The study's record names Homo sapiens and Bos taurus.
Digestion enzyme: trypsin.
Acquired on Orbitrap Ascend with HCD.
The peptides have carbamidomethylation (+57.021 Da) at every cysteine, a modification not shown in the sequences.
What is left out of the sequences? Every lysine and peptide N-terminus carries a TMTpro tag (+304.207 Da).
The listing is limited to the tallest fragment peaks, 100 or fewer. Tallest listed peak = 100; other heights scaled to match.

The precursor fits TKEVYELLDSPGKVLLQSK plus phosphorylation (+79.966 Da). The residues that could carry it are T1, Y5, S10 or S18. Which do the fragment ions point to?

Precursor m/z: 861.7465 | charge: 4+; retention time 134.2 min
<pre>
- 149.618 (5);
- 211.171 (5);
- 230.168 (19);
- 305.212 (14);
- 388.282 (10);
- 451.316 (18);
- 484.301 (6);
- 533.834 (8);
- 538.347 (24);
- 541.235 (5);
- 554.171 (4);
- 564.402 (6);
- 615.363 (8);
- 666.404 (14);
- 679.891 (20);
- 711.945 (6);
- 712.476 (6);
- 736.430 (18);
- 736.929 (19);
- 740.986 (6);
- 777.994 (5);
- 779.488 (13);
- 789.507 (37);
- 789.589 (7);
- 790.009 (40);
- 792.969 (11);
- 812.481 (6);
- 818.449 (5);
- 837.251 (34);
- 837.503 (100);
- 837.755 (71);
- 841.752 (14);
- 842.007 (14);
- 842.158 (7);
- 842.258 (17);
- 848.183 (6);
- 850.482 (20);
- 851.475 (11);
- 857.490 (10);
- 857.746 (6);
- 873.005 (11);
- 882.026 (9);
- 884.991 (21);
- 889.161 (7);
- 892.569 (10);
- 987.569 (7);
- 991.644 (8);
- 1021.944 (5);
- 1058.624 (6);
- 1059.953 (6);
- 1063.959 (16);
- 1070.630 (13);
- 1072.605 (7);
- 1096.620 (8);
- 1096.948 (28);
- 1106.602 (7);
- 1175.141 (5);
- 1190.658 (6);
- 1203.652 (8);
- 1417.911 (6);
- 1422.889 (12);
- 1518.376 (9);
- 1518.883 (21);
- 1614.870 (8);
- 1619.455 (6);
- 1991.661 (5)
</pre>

Evidence: b6++ at 679.891, b7++ at 736.430 and b9++ at 850.482. Fits S10. Does not fit Y5. There is a fit between y2 at 538.347, y3 at 666.404 and y9++ at 789.507 and S10, and none between y2 at 538.347, y3 at 666.404 and y9++ at 789.507 and S18. The fragment evidence, b6++ at 679.891, b7++ at 736.430 and b9++ at 850.482, agrees with S10 but not with T1. With the modification at S10, the peptide reads TKEVYELLDS[Phospho]PGKVLLQSK.

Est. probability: 0.99
Fragment ions:
837.503 → parent-H3PO4++++ isotope
837.755 → parent-H3PO4++++ 2nd isotope
790.009 → y9++ isotope
789.507 → y9++
837.251 → parent-H3PO4++++
538.347 → y2
884.991 → b10-H3PO4++
679.891 → b6++
850.482 → b9++
736.929 → b7++ isotope
736.430 → b7++
451.316 → y1
305.212 → cleaved tag
666.404 → y3
779.488 → y4
873.005 → y10++
851.475 → b14+++
792.969 → b8++
892.569 → y5
857.490 → parent-NH3++++
533.834 → b4++
615.363 → b5++
991.644 → y6
889.161 → b15+++
712.476 → y7++
857.746 → parent-NH3++++ isotope
484.301 → b3++
740.986 → y8++
818.449 → b13+++